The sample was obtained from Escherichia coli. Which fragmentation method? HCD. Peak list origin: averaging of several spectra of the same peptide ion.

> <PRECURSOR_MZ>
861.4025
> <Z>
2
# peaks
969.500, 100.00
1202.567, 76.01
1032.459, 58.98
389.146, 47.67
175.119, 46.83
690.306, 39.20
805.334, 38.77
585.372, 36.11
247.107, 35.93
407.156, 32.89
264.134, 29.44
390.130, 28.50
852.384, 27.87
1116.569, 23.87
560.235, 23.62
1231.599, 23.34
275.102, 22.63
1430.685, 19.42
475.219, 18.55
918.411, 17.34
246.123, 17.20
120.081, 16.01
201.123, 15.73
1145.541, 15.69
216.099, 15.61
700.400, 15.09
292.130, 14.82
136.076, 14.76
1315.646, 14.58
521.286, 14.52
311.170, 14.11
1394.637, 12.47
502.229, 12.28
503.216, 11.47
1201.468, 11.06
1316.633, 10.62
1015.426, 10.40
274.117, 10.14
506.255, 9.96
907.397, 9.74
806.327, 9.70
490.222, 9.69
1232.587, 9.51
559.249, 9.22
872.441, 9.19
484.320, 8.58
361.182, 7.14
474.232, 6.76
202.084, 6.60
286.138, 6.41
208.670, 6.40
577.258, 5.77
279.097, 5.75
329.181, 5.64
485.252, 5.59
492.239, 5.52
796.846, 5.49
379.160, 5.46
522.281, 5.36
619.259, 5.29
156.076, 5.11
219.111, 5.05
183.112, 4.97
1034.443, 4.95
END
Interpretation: QYDIGINIDAEEADR
Confidence: 0.99
Competing matches: none
Modifications: none
Formula: C72H112N20O29
Calculated mass: 1720.7904 Da
Order not shown by the fragments: Q1-Y2, I6-N7, A13-D14
Ions assigned: 1202.567: y11, 389.146: b3-H2O, 175.119: y1, 690.306: y6, 805.334: y7, 407.156: b3, 264.134: a2, 390.130: b3-NH3, 852.384: precursor-H2O²⁺, 560.235: b5-NH3, 275.102: b2-NH3, 1430.685: y13, 918.411: y8, 1145.541: y10, 292.130: b2, 136.076: imm. Y, 1315.646: y12, 502.229: b4-H2O, 503.216: b4-NH3, 1316.633: y12 iso1, 1015.426: y9-NH3, 274.117: b2-H2O, 806.327: y7 iso1, 490.222: y4, 1232.587: b11, 559.249: b5-H2O, 361.182: y3, 286.138: internal DIG, 577.258: b5, 279.097: internal YD, 379.160: a3, 619.259: y5